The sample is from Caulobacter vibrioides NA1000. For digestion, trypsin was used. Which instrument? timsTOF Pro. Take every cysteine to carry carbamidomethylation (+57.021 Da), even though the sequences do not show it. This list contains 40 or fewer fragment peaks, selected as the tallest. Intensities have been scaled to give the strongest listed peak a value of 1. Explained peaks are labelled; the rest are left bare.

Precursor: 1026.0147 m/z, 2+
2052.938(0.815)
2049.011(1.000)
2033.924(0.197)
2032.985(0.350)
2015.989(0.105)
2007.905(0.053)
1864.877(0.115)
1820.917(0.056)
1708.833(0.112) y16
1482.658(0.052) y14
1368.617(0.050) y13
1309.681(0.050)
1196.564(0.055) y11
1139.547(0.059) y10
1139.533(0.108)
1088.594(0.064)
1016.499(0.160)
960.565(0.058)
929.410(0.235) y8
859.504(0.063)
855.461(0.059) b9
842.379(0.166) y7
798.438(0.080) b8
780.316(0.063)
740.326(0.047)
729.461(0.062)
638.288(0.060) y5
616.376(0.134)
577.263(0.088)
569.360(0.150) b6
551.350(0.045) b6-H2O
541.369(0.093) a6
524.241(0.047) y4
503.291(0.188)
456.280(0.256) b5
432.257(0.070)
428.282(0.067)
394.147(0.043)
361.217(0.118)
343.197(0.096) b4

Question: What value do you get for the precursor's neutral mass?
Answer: The neutral mass is 2050.015 Da, from (m/z − 1.00728) × 2.

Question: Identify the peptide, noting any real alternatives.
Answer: GATLLLNDGGPISGFNDAYR
Confidence: confident
Likely co-fragmented peptide: AIYDNYGYETEILAASVR, charge 2, m/z 1024.51; its peaks: 361.217 is y3 | 432.257 is y4 | 503.291 is y5 | 577.263 is b5 | 616.376 is y6 | 729.461 is y7 | 740.326 is b6 | 1088.594 is y10